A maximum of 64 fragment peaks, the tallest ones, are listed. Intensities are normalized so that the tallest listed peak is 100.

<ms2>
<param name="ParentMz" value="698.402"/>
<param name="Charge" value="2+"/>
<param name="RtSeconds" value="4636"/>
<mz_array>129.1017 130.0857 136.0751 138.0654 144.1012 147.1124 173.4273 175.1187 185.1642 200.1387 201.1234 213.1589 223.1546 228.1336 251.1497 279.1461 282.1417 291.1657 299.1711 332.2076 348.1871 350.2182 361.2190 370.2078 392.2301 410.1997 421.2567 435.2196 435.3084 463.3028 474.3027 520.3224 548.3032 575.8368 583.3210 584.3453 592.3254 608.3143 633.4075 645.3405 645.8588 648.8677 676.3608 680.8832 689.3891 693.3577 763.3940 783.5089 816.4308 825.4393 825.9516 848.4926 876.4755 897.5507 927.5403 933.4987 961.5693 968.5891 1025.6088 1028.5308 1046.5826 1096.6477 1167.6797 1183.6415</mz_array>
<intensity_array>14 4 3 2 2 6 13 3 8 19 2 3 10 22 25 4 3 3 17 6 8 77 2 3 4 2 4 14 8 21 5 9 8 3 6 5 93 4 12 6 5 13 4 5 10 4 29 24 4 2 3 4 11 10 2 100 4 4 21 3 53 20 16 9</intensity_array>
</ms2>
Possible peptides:
1. VLHLGISQISGGSK (99%)
Bond coverage: 12 of 13
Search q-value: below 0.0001
Precursor neutral mass: 1394.789 Da
Assigned peaks:
y10	933.4987
y12++	592.3254
b3	350.2182
y11	1046.5826
y8	763.3940
int. LH	251.1497
b4	463.3028
y5	435.2196
y1-H2O	129.1017
y13++	648.8677
b6	633.4075
y9	876.4755
int. LH-CO	223.1546
prec-H2O++	689.3891
b5	520.3224
y12	1183.6415
y4	348.1871
a4	435.3084
y6	548.3032
a2	185.1642
y12-H2O++	583.3210
y1	147.1124
b3-H2O	332.2076
y7	676.3608
y1-NH3	130.0857
b8	848.4926
int. LHLG	421.2567
b2	213.1589
y3	291.1657
int. IS	201.1234

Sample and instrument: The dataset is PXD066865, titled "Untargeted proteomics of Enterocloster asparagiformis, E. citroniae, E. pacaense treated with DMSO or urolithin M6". The sample: material: cell lysate; treatment: vehicle (DMSO); time: 4 h. Enzyme used for proteolysis: trypsin. The instrument used was Orbitrap Fusion.